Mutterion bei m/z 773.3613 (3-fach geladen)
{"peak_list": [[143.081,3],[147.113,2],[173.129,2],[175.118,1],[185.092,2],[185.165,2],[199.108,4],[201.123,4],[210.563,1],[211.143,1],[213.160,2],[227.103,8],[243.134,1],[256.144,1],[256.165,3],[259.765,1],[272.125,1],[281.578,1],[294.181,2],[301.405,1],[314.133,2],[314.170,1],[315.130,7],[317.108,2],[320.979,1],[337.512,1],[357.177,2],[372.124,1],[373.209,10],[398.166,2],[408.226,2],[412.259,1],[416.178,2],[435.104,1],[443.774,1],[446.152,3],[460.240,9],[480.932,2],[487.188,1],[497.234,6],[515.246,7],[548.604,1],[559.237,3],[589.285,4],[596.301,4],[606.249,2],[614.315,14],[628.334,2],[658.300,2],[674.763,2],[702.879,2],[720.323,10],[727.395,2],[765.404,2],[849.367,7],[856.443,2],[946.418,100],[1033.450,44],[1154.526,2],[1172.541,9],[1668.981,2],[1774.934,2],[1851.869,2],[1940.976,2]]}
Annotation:
b2	143.081
y1	147.113
int(TV-CO)	173.129
int(SP)	185.092
int(VI-CO)	185.165
int(PE-CO)	199.108
int(TV)	201.123
int(VI)	213.160
int(PE)	227.103
int(IE)	243.134
int(SPE)	314.133
b4	315.130
int(NSD)	317.108
int(IEN)	357.177
y3	373.209
b5-H2O	398.166
b5	416.178
int(ENSD)	446.152
y4	460.240
int(PEME)	487.188
b6-H2O	497.234
b6	515.246
y5	589.285
b7-H2O	596.301
b7	614.315
y6	720.323
b8	727.395
y7	849.367
b9	856.443
y8	946.418
y9	1033.450
b12-H2O	1154.526
b12	1172.541
ID: AAGDTVVIENSDISPEMESPEK 99%
Precursor mass error: -0.5 ppm | Bond coverage: 16 of 21 | Source protein: Kinectin (Ktn1, Q61595) | Protein positions: 1277-1298 | Precursor neutral mass: 2317.062 Da | Residues the ladder does not order: G3-D4, N10-D12, P20-E21

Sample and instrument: Material from Mus musculus was analysed. The sample: material: RNA pull-down eluate from differentiated neuronal cell lysate; extract: desthiobiotinylated RNA affinity purification. The sample was digested using trypsin. The mass spectrometer used for acquisition was Q Exactive HF. Fragment m/z values are singly charged equivalents where a charge could be assigned, and as recorded otherwise.